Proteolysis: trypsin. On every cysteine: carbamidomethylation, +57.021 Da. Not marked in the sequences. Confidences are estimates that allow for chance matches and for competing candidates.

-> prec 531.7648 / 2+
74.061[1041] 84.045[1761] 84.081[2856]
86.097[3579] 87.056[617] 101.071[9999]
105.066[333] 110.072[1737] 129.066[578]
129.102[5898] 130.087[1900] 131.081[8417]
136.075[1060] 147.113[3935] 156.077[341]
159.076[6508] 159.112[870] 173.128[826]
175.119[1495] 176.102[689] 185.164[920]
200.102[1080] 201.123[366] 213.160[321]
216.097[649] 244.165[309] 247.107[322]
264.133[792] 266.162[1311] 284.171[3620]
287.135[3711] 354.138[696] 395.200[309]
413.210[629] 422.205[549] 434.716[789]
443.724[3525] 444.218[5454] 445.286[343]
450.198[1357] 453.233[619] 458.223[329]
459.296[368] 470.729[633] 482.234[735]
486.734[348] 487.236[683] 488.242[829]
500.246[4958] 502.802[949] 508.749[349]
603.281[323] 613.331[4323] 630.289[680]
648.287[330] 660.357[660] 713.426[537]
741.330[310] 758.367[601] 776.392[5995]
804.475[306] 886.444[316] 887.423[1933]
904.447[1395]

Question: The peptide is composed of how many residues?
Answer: Residue count: 9.

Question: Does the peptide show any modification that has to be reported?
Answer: Nope.

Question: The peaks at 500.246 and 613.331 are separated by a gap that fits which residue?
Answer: The observed gap, 113.085, agrees with the residue mass of leucine or isoleucine (L/I), 113.084.

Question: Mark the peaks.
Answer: 101.071 -> immonium Q | 131.081 -> a2 | 159.076 -> b2 | 776.392 -> y6 | 129.102 -> y1-18 | 444.218 -> y7-17^2 | 500.246 -> y4 | 613.331 -> y5 | 147.113 -> y1 | 287.135 -> b3 | 284.171 -> y2 | 86.097 -> immonium L/I | 443.724 -> y7-18^2 | 84.081 -> immonium K-17 | 887.423 -> y7-17 | 130.087 -> y1-17 | 84.045 -> immonium E-18 | 110.072 -> immonium H | 904.447 -> y7 | 450.198 -> b4 | 266.162 -> y2-18 | 200.102 -> int. AQ | 136.075 -> immonium Y | 488.242 -> y8^2 | 173.128 -> int. IS-28 | 482.234 -> y4-18 | 354.138 -> int. SEH | 413.210 -> y3 | 422.205 -> a4 | 201.123 -> int. IS | 886.444 -> y7-18 | 395.200 -> y3-18

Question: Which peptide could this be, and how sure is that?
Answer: SAQYISEHK (99%)

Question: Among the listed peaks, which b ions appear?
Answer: b2, b3 and b4.

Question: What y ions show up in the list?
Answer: y1, y2, y3, y4, y5, y6, y7 and y8.

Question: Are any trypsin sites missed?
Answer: Missed cleavages: none.

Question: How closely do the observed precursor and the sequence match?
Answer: Compared with the calculated m/z (531.7644), the error amounts to +0.8 ppm.